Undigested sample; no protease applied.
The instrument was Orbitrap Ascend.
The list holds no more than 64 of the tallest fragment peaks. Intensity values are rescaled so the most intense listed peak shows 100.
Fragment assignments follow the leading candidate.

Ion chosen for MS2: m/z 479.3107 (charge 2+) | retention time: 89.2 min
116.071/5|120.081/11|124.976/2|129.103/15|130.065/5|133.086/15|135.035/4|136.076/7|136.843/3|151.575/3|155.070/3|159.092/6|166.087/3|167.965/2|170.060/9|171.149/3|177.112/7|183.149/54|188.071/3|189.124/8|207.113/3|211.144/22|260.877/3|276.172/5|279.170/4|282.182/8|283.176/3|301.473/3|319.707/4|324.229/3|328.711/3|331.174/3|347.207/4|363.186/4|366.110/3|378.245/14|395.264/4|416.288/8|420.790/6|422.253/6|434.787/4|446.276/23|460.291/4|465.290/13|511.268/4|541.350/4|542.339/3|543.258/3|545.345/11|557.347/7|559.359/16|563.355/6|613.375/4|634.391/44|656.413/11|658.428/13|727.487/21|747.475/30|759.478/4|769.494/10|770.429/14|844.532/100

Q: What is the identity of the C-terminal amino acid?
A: Alanine, i.e. A.

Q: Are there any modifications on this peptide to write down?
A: No, none.

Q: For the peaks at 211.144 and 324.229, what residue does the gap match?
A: The residue matching the gap of 113.085 is leucine or isoleucine (L/I), residue mass 113.084.

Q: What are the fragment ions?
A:
- immonium F, 120.08
- a2, 183.15
- y2, 189.12
- b2, 211.14
- internal FK, 276.17
- y5(2+), 282.18
- b3, 324.23
- internal AFK, 347.21
- b4, 395.26
- y4, 416.29
- b8(2+), 434.79
- internal AFKV, 446.28
- internal IAFK, 460.29
- b5, 542.34
- internal PIAFK, 557.35
- y5, 563.36
- y6, 634.39
- internal PIAFKV, 656.41
- y7, 747.48
- b7, 769.49
- y8, 844.53

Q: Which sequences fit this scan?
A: LPIAFKVVA
Conf.: 0.99

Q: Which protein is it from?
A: Runt-related transcription factor 1 (RUNX1, Q01196), residues 85 to 93.

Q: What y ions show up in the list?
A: y2, y4, y5, y6, y7 and y8.

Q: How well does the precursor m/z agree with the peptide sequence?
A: Theory gives m/z 479.3102; the error is then +1.0 ppm.